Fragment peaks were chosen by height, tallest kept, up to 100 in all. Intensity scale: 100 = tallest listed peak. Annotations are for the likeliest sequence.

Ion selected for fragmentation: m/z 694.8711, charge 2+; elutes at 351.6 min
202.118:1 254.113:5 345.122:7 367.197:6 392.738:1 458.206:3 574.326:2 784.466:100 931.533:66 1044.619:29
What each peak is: y5 (574.326), y7 +PL (784.466), y7++ (392.738), y8 +F (931.533), y9 +L (1044.619), b3 +(ac)-AAC(cam) (345.122), b4 +L (458.206)
Possible sequences: {"(ac)-AAC(cam)LFPLSQALR": "very likely"}
Elemental formula: C62H101N17O17S
Calculated mass: 1387.7282 Da
Mass error: -0.4 ppm
Explained intensity: 94%
Source protein: Uncharacterized protein (LOC112274487, A0A2K1IQQ2)
Protein's organism: Physcomitrium patens
Neutral mass: 1387.728 Da
Residues the ladder does not order: A1-C3, P6-L7, S8-R12

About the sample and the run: Sample species: Physcomitrium patens. enzyme=trypsin. MS used: LTQ Orbitrap Velos.